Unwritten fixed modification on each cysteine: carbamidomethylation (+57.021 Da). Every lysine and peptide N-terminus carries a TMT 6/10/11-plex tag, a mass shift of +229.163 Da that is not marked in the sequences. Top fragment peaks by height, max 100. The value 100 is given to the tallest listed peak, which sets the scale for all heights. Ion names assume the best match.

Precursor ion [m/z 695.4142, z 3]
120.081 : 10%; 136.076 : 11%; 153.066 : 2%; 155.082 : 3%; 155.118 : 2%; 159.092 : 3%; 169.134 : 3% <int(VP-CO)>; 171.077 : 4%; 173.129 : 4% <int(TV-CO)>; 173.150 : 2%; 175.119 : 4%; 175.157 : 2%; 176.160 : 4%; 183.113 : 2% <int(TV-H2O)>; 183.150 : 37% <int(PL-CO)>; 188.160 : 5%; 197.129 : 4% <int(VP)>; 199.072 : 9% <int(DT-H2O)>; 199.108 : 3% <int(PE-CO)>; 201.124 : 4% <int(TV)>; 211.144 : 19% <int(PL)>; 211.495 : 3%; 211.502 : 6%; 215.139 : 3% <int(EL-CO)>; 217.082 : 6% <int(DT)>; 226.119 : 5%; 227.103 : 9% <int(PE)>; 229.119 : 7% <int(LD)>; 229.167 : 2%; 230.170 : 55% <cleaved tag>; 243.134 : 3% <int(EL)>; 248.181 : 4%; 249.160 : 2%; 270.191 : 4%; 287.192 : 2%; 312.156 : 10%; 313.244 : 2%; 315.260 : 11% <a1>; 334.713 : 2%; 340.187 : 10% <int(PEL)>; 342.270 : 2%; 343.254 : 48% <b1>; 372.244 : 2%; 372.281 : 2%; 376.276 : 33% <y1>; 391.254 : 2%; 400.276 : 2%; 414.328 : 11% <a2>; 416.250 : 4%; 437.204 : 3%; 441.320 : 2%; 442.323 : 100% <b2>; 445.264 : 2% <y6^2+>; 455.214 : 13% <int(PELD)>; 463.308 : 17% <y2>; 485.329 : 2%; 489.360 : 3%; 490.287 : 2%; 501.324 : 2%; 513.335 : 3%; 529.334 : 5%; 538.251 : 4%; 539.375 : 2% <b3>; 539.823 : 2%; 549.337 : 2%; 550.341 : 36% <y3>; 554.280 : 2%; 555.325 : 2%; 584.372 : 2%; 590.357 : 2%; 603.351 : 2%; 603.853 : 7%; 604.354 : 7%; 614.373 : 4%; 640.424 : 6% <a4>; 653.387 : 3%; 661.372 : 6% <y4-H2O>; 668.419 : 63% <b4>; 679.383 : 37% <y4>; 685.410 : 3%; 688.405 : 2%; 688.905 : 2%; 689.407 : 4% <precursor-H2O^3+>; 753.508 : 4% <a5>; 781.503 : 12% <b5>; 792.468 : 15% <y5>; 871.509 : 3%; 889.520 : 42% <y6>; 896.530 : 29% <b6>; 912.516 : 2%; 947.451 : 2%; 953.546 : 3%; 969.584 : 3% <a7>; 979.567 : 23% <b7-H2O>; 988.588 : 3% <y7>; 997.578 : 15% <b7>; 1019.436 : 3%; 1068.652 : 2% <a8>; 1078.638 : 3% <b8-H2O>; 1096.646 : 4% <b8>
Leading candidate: LVPELDTVVPLESSK
ID confidence: secure
Molecular formula: C89[13C]8H164N18[15N]2O29
Monoisotopic mass: 2083.2182 Da
Intensity explained: 80%
Cleavages seen: 14 of 14
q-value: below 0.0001
Order taken from the database: none

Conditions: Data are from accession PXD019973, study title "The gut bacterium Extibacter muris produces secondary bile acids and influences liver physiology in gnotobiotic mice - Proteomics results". Organism of origin: Mus musculus. The sample: material: liver. Peptides were generated by digestion with trypsin. Spectrometer: Q Exactive HF.